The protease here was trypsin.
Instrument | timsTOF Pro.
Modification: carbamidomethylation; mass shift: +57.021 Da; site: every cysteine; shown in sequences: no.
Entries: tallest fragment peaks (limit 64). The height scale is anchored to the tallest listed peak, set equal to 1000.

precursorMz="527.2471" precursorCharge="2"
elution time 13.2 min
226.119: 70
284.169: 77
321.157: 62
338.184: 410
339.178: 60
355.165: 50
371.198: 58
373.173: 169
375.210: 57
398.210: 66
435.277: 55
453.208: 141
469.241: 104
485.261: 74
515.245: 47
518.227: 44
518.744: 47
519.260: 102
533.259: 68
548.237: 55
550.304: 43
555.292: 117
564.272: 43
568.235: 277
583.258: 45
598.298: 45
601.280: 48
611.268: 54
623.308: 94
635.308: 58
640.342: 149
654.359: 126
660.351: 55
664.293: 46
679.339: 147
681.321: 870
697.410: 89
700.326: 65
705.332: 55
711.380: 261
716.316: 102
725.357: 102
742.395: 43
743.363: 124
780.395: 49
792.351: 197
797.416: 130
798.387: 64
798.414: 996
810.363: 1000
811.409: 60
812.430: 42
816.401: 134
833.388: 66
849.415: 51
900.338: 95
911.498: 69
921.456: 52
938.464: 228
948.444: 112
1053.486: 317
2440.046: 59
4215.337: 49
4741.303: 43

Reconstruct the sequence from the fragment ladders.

Precursor m/z = 527.2471, charge = 2+, neutral mass = 1052.480 Da.

y-ion ladder, read starting at the C-terminus, from H2O plus a proton (19.018):
y2 338.184: +319.166 = a mass that would fit R + Y
y3 453.208: +115.024 = D
y4 568.235: +115.027 = D
y5 681.321: +113.086 = L/I
y6 810.363: +129.042 = E
y7 938.464: +128.101 = K
From the end of the y ladder to the whole peptide (MH+): 115.02 = D

b series, read from the N-terminus, beginning at a proton (1.007):
b? 373.173: +372.166 = possibly W + W
b? 601.280: +228.107 = a mass that would fit D + L/I, or E + V, or M + P
b? 716.316: +115.036 = D
Last b -> MH+ - H2O (whole peptide): 319.16 = a mass that would fit R + Y

Together the steps give DKELDD<gap 319.166>, with each open stretch written as its mass. L = Leu or Ile.

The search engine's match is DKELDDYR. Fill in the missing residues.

319.166 = YR (calculated 319.164)
Peptide mass: 1052.477 Da (calculated).

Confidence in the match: firm, 99%
Annotation:
- y6+, 810.363
- y5+, 681.321
- y2+, 338.184
- precursor+, 1053.486
- y4+, 568.235
- y7+, 938.464
- y6-H2O+, 792.351
- b3+, 373.173
- y3+, 453.208
- b6+, 716.316
- b2-H2O+, 226.119
- y2-NH3+, 321.157
- b3-H2O+, 355.165
- b5+, 601.280
- y5-NH3+, 664.293